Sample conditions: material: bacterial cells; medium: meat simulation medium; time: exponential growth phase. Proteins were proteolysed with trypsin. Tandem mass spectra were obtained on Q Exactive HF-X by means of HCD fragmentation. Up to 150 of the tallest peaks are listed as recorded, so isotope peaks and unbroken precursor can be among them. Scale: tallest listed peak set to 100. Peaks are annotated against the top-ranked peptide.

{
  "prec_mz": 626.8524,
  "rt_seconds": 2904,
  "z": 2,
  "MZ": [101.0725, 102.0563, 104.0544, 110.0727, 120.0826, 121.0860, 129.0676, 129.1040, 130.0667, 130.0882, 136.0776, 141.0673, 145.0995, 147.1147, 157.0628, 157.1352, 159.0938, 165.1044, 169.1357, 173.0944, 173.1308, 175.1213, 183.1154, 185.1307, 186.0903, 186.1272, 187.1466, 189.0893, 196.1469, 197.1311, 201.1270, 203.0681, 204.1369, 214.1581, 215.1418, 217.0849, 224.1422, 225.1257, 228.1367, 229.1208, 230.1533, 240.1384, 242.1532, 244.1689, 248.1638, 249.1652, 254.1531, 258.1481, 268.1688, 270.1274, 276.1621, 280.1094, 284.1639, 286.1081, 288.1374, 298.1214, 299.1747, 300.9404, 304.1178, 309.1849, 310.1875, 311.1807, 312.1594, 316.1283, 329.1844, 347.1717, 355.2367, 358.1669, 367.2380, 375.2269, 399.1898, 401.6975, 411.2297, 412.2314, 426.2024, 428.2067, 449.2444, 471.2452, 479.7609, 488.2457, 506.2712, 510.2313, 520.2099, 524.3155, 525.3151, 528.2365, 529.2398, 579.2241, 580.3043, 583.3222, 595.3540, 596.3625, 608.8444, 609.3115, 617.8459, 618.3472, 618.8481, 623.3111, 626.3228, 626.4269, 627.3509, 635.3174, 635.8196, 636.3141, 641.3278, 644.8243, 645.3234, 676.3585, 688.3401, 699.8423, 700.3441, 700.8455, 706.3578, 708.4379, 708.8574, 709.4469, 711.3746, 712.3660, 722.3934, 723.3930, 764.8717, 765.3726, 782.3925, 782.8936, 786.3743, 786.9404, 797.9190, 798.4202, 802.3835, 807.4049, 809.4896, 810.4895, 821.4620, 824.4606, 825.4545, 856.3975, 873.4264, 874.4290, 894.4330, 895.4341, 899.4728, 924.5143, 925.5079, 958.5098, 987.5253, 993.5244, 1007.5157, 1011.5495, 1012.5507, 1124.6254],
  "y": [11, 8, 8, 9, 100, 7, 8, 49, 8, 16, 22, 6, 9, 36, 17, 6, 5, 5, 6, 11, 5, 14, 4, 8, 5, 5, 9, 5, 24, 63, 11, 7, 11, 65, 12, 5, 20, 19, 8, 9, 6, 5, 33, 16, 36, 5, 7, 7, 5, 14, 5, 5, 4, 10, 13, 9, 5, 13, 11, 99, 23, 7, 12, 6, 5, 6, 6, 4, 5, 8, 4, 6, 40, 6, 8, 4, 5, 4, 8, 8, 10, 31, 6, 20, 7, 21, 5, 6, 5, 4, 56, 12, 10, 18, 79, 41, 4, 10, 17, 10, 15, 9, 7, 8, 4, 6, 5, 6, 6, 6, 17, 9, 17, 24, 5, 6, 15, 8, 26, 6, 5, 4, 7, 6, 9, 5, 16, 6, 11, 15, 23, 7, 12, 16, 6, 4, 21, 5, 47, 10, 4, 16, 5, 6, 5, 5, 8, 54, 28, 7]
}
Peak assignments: 147.1147 is y1, 248.1638 is y2, 411.2297 is y3, 524.3155 is y4, 595.3540 is y5, 708.4379 is y6, 809.4896 is y7, 924.5143 is y8, 1011.5495 is y9, 1124.6254 is y10, 242.1532 is b2, 329.1844 is b3, 129.1040 is y1-H2O, 130.0882 is y1-NH3, 230.1533 is y2-H2O, 224.1422 is b2-H2O, 225.1257 is b2-NH3, 312.1594 is b3-NH3, 426.2024 is b4-H2O, 528.2365 is b5-NH3, 641.3278 is b6-NH3, 711.3746 is b7-H2O, 712.3660 is b7-NH3, 824.4606 is b8-H2O, 987.5253 is b9-H2O, 101.0725 is a1, 214.1581 is a2, 617.8459 is precursor-H2O 2+, 286.1081 is int. SDT-H2O, 304.1178 is int. SDT, 449.2444 is int. ALYT, 136.0776 is imm Y, 249.1652 is y2 isotope, 412.2314 is y3 isotope, 525.3151 is y4 isotope, 529.2398 is b5-NH3 isotope, 596.3625 is y5 isotope, 618.3472 is precursor-H2O 2+ isotope, 618.8481 is precursor-H2O 2+ 2nd isotope, 709.4469 is y6 isotope, 810.4895 is y7 isotope, 1012.5507 is y9 isotope
Shortlist:
  QLSDTIALYTK | near certain, 99%
Chemical formula: C56H93N13O19; Precursor mass error: +15.3 ppm; Bonds covered: 10 of 10
Probable second peptide in the scan: EWFQENSHVLVYGDR/3 at m/z 626.97, with 175.1213 is y1, 347.1717 is y3, 609.3115 is y5, 722.3934 is y6, 821.4620 is y7